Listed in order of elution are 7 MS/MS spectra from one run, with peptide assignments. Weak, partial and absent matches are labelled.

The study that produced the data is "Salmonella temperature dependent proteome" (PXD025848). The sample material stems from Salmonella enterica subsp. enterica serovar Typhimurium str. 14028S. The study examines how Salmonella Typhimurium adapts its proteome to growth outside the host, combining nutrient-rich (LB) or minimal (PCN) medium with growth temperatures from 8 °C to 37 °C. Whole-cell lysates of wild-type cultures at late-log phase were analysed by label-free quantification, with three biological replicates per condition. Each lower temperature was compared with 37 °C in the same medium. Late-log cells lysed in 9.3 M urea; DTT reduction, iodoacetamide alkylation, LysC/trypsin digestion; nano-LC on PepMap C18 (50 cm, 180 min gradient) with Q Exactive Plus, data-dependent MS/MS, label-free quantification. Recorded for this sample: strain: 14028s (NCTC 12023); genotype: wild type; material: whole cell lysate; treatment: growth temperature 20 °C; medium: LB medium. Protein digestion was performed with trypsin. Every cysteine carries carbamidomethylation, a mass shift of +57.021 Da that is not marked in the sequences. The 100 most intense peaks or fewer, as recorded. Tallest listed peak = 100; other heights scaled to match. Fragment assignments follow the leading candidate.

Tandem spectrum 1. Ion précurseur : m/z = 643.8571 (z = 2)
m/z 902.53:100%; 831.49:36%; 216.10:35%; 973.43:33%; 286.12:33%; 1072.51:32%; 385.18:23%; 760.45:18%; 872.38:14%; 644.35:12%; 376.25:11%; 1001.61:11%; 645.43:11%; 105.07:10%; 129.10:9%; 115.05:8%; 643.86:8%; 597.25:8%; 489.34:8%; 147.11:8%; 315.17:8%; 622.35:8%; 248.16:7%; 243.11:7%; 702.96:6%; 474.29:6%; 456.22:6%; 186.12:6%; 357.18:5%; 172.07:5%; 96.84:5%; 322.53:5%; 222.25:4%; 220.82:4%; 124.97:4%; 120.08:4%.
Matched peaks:
| m/z | ion |
|---|---|
| 147.11 | y1 +K |
| 248.16 | y2 +T |
| 376.25 | y3 +K |
| 489.34 | y4 +I |
| 760.45 | y7 +DGV |
| 831.49 | y8 +A |
| 902.53 | y9 +A |
| 1001.61 | y10 +V |
| 115.05 | b1 +(carb)-A |
| 172.07 | b2 +G |
| 286.12 | b3 +N |
| 385.18 | b4 +V |
| 456.22 | b5 +A |
| 129.10 | y1-H2O |
Leading candidate: (carb)-AGNVAADGVIKTK, probability 0.85 or another sequence or form, probability 0.15
Modifications: carbamylation on the N-terminus | Backbone bonds with an ion: 10 of 12 | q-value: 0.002 | Order not fixed by the main ion series: D7-V9

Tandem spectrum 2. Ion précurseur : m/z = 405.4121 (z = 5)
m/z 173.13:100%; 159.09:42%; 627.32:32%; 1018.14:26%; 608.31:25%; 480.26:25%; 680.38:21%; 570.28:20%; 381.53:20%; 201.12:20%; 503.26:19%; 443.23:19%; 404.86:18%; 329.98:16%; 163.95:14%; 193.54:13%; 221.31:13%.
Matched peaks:
| m/z | ion |
|---|---|
| 480.26 | y3 +FWK |
| 680.38 | y5 +SL |
| 570.28 | y9++ |
| 627.32 | y11++ +GG |
| 608.31 | y16+++ |
| 201.12 | b2 +TV |
| 173.13 | a2 |
| 159.09 | Imm-W |
Leading candidate: TVLRN(deam)NAGGHANHSLFWK, probability 0.40 or TVLRNN(deam)AGGHANHSLFWK, probability 0.25 or another sequence or form, probability 0.35

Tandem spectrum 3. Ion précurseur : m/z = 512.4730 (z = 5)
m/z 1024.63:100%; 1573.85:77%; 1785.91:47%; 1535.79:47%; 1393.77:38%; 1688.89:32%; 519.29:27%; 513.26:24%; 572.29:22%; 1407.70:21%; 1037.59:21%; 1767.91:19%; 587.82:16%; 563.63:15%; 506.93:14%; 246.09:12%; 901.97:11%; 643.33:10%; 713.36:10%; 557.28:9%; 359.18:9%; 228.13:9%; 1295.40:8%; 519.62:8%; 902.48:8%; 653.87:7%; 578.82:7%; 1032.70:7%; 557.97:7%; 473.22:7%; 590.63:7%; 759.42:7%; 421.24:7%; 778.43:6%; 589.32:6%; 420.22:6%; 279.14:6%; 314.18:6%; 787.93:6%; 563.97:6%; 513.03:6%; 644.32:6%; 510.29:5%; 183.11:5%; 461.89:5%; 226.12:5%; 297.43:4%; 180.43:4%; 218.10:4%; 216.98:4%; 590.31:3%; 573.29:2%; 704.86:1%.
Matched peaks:
| m/z | ion |
|---|---|
| 420.22 | y4 |
| 557.28 | y5 +H |
| 279.14 | y5++ |
| 421.24 | y8++ +KGV |
| 314.18 | y9+++ +V |
| 1037.59 | y10 +P |
| 519.29 | y10++ |
| 587.82 | y11++ +H |
| 1573.85 | y15 |
| 1688.89 | y16 +N(deam) |
| 563.63 | y16+++ |
| 901.97 | y17++ +N |
| 246.09 | b2 +NM |
| 359.18 | b3 +I |
| 473.22 | b4 +N |
| 572.29 | b5 +V |
| 643.33 | b6 +A |
| 510.29 | y10-H2O++ |
| 578.82 | y11-H2O++ |
| 778.43 | y15-H2O++ |
| 1785.91 | y17-NH3 |
| 218.10 | a2 |
| 228.13 | internal IN |
| 563.97 | y16+++ isotope |
| 573.29 | b5 isotope |
Leading candidate: NMINVALNN(deam)GTLQHPVKGVHTGSR, probability 0.55 or NMINVALNNGTLQ(deam)HPVKGVHTGSR, probability 0.35 or NMINVALN(deam)NGTLQHPVKGVHTGSR, probability 0.05
Localization is not certain.
Source protein: Small ribosomal subunit protein uS5 (rpsE, P0A7W4) | Location: 70-93

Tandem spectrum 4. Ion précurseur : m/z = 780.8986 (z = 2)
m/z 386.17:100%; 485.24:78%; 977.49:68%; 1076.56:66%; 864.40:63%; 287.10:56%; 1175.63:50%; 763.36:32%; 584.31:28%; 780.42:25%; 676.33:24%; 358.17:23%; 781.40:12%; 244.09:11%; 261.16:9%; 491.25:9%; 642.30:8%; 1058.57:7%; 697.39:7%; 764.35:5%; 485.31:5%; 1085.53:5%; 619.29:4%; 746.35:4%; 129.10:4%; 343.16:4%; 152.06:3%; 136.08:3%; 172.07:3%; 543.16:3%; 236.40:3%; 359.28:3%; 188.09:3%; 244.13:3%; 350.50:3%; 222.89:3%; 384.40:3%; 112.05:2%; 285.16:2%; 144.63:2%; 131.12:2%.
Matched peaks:
| m/z | ion |
|---|---|
| 261.16 | y2 +NK |
| 491.25 | y4 +TE |
| 676.33 | y6 +GQ |
| 763.36 | y7 +S |
| 864.40 | y8 +T |
| 977.49 | y9 +L |
| 1076.56 | y10 +V |
| 1175.63 | y11 +V |
| 172.07 | b2 +(carb)-GA |
| 287.10 | b3 +D |
| 386.17 | b4 +V |
| 485.24 | b5 +V |
| 584.31 | b6 +V |
| 697.39 | b7 +L |
| 129.10 | y1-H2O |
| 244.13 | y2-NH3 |
| 358.17 | a4 |
| 244.09 | internal EN |
Leading candidate: (carb)-GADVVVLTSGQTENK, probability 0.90
Modifications: carbamylation on the N-terminus | Backbone bonds with an ion: 10 of 14 | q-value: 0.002 | Order not fixed by the main ion series: G1-A2, G10-Q11, T12-E13, N14-K15

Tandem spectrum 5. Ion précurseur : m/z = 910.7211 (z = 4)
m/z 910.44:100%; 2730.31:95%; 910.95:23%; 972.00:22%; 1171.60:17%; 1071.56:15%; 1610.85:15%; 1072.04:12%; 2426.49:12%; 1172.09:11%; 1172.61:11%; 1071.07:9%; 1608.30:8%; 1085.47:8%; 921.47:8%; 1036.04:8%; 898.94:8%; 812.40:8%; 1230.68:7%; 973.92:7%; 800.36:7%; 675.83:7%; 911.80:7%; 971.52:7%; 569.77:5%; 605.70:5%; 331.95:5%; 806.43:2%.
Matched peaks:
| m/z | ion |
|---|---|
| 806.43 | y14++ |
| 921.47 | y16++ +TE |
| 972.00 | y17++ +T |
| 1036.04 | y18++ +Q |
| 1071.56 | y19++ +A |
| 1171.60 | y21++ +SI |
Leading candidate: GLTQASRNANDGISIAQTTEGALNEINN(deam)NLQRVR, probability 0.15 or GLTQASRNANDGISIAQTTEGALNEINNN(deam)LQRVR, probability 0.15 or GLTQASRNANDGISIAQTTEGALNEIN(deam)NNLQRVR, probability 0.15 or GLTQASRNANDGISIAQTTEGALN(deam)EINNNLQRVR, probability 0.10 or another sequence or form, probability 0.45
Localization is not certain.

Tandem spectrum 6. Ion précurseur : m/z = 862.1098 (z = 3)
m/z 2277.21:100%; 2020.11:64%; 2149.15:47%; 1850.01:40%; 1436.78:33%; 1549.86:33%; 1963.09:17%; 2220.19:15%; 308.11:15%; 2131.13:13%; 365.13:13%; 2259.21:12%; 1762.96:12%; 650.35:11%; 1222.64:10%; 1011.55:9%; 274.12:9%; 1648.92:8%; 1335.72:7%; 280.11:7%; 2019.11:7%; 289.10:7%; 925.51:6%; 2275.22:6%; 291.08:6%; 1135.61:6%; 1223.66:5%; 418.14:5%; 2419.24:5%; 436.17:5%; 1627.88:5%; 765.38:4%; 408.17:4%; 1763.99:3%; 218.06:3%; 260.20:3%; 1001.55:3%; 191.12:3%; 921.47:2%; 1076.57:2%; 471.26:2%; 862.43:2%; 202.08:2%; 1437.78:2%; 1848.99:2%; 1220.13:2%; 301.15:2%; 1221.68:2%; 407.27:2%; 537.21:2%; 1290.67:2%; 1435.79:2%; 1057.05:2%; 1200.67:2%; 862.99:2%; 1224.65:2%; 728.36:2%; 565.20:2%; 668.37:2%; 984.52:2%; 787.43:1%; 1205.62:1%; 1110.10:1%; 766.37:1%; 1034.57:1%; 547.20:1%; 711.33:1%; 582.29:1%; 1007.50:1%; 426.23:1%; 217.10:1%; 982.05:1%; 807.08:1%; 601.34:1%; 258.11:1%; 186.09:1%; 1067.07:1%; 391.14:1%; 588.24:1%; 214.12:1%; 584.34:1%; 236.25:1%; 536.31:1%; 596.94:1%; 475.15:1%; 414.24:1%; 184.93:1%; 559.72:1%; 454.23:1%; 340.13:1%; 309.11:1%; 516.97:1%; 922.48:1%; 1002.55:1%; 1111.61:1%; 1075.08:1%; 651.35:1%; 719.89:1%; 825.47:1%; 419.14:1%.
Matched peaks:
| m/z | ion |
|---|---|
| 260.20 | y2 +LK |
| 407.27 | y3 +F |
| 536.31 | y4 +E |
| 650.35 | y5 +N |
| 765.38 | y6 +N(deam) |
| 921.47 | y7 +R |
| 1034.57 | y8 +L |
| 1135.61 | y9 +T |
| 1222.64 | y10 +S |
| 1335.72 | y11 +L |
| 668.37 | y11++ |
| 1436.78 | y12 +T |
| 1549.86 | y13 +I |
| 1648.92 | y14 +V |
| 1762.96 | y15 +N |
| 1850.01 | y16 +S |
| 925.51 | y16++ |
| 1963.09 | y17 +L |
| 982.05 | y17++ |
| 2020.11 | y18 +G |
| 2149.15 | y19 +E |
| 1075.08 | y19++ |
| 2220.19 | y20 +A |
| 2277.21 | y21 +G |
| 308.11 | b2 +FC |
| 365.13 | b3 +G |
| 436.17 | b4 +A |
| 565.20 | b5 +E |
| 1205.62 | y10-NH3 |
| 1001.55 | y18-H2O++ |
| 2131.13 | y19-H2O |
| 2259.21 | y21-H2O |
| 2419.24 | y22-H2O |
| 547.20 | b5-H2O |
| 280.11 | a2 |
| 408.17 | a4 |
| 537.21 | a5 |
| 202.08 | internal SN |
| 214.12 | internal NV |
| 218.06 | internal CG |
| 258.11 | internal GAE |
| 289.10 | internal CGA |
| 301.15 | internal SNV |
| 418.14 | internal CGAE |
| 309.11 | b2 isotope |
| 651.35 | y5 isotope |
| 922.48 | y7 isotope |
| 1437.78 | y12 isotope |
Leading candidate: FCGAEGLSNVITLSTLRN(deam)NEFLK, probability 0.95
Modifications: deamidation on N18 | Backbone bonds with an ion: 20 of 22 | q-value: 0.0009 | Order not fixed by the main ion series: F1-C2, L22-K23

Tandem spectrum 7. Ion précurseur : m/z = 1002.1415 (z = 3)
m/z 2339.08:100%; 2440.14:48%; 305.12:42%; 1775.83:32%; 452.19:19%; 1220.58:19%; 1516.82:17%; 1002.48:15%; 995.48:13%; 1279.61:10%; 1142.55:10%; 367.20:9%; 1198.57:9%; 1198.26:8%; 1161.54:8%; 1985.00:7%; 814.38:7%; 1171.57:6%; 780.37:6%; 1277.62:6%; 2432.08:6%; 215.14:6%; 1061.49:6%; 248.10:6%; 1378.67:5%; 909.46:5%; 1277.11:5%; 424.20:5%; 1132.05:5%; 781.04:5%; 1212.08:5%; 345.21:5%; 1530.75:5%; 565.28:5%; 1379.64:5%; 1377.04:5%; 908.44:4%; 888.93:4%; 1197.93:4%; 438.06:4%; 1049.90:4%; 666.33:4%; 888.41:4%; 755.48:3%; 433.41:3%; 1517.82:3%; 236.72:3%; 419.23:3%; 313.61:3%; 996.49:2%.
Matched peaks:
| m/z | ion |
|---|---|
| 367.20 | y3 +GYK |
| 908.44 | y8 |
| 995.48 | y9 +S |
| 1142.55 | y10 +F |
| 1279.61 | y11 +H |
| 1378.67 | y12 +V |
| 2339.08 | y21 |
| 2440.14 | y22 +T |
| 1220.58 | y22++ |
| 1277.11 | y23++ +I |
| 248.10 | b2 +(carb)-GF |
| 305.12 | b3 +G |
| 452.19 | b4 +F |
| 565.28 | b5 +I |
| 1161.54 | y21-NH3++ |
| 1132.05 | b21-H2O++ |
| 424.20 | a4 |
| 215.14 | internal IT |
| 996.49 | y9 isotope |
| 1277.62 | y23++ isotope |
Leading candidate: (carb)-GFGFITPDDGSKDVFVHFSAIQNDGYK, probability 0.40 or another sequence or form, probability 0.60